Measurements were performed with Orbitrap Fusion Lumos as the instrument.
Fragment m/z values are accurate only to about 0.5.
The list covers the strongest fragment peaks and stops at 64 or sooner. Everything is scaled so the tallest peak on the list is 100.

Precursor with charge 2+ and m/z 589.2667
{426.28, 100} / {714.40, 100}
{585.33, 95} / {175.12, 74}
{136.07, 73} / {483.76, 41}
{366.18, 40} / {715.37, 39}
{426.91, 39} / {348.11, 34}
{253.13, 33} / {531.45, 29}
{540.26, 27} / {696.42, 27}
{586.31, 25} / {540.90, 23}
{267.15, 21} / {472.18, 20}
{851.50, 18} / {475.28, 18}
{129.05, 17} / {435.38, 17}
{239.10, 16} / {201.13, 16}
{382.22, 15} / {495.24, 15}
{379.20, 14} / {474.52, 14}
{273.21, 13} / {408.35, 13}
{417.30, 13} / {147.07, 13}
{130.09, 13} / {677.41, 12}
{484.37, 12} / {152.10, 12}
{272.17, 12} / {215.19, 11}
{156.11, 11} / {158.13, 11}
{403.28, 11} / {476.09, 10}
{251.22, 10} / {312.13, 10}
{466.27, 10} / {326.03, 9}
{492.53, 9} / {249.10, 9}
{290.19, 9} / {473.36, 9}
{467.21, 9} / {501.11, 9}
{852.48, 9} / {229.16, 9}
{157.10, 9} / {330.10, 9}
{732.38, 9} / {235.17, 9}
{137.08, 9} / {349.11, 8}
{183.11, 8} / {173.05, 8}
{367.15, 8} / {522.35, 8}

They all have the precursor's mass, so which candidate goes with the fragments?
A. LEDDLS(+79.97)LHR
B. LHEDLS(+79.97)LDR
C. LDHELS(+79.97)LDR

Answer C: LDHELS(+79.97)LDR. Matched b and y ions by option: 4 for A, 5 for B and 7 for C.

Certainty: 0.99
Peak identities:
m/z 175.12: y1
m/z 290.19: y2
m/z 403.28: y3
m/z 475.28: y7 2+
m/z 229.16: b2
m/z 366.18: b3
m/z 495.24: b4
m/z 158.13: y1-NH3
m/z 272.17: y2-H2O
m/z 472.18: y4-H3PO4
m/z 585.33: y5-H3PO4
m/z 714.40: y6-H3PO4
m/z 851.50: y7-H3PO4
m/z 426.28: y7-H3PO4 2+
m/z 483.76: y8-H3PO4 2+
m/z 348.11: b3-H2O
m/z 677.41: b6-H3PO4
m/z 201.13: a2
m/z 540.26: prec-H3PO4 2+
m/z 367.15: b3 M+1
m/z 586.31: y5-H3PO4 M+1
m/z 715.37: y6-H3PO4 M+1
m/z 852.48: y7-H3PO4 M+1